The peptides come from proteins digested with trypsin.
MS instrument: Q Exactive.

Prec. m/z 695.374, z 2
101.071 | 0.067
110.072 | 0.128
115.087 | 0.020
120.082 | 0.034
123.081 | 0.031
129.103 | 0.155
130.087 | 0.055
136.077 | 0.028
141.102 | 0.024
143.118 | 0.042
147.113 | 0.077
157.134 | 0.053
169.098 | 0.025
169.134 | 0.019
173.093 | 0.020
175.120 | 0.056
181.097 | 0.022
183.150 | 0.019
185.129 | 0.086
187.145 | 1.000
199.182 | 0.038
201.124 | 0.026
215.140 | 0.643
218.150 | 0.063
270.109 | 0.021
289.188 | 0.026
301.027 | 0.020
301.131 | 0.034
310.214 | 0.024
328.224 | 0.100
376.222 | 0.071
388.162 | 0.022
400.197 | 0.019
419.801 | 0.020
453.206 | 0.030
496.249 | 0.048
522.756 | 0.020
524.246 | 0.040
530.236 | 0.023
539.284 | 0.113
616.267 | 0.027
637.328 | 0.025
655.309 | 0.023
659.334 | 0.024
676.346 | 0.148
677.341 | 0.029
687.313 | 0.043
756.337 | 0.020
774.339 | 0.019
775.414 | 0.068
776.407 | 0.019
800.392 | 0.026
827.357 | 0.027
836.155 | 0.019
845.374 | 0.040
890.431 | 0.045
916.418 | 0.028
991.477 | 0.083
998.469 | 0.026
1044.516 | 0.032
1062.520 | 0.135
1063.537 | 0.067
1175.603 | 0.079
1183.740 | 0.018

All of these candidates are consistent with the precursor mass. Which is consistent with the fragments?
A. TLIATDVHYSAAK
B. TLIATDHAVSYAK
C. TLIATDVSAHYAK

Selected: A, TLIATDVHYSAAK.

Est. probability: 0.99
Peaks accounted for: {"110.072": "immonium H", "129.103": "y(1)-H2O", "130.087": "y(1)-NH3", "136.077": "immonium Y", "147.113": "y(1)", "157.134": "internal IA-CO", "173.093": "internal AT", "185.129": "internal IA", "187.145": "a(2)", "201.124": "y(2)-NH3", "215.140": "b(2)", "218.150": "y(2)", "289.188": "y(3)", "301.131": "internal HY", "310.214": "b(3)-H2O", "328.224": "b(3)", "376.222": "y(4)", "388.162": "internal HYS", "400.197": "internal VHY", "496.249": "y(9)^2", "522.756": "y(10)-H2O^2", "539.284": "y(5)", "676.346": "y(6)", "775.414": "y(7)", "890.431": "y(8)", "991.477": "y(9)", "1044.516": "y(10)-H2O", "1062.520": "y(10)", "1175.603": "y(11)"}